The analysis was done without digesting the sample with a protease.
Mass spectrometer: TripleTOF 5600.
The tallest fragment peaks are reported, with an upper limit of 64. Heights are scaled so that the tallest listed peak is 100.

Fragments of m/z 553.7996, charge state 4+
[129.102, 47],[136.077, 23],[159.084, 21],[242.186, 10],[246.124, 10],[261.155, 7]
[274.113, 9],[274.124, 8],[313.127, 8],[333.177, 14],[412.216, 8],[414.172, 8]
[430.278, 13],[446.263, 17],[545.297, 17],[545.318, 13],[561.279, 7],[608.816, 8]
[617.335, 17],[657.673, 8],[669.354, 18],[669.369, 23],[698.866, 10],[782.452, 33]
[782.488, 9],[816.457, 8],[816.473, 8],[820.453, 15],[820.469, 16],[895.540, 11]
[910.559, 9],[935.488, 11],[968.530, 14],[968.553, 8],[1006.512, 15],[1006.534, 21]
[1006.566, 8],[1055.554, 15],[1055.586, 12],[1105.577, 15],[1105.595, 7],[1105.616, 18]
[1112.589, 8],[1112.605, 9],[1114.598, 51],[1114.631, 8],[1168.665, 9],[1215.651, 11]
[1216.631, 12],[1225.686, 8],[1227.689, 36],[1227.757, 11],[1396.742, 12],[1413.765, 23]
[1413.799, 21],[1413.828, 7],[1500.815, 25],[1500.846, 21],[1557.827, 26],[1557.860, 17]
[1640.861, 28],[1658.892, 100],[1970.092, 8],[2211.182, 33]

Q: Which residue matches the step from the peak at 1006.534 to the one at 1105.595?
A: The spacing of 99.061 matches valine (V), whose residue mass is 99.068.

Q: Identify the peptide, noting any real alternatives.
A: IKPSINYYQVADFKDALAR
Estimated confidence: 99%

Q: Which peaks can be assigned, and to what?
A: 136.077 Imm-Y, 1006.534 y9, 545.297 y5, 617.335 y11 2+, 820.469 y7, 430.278 y4, 1216.631 y11-NH3, 1396.742 y12, 935.488 y8, 1215.651 y11-H2O, 242.186 b2, 698.866 y12 2+, 657.673 y17 3+, 608.816 y11-NH3 2+, 816.457 b7, 1105.595 y10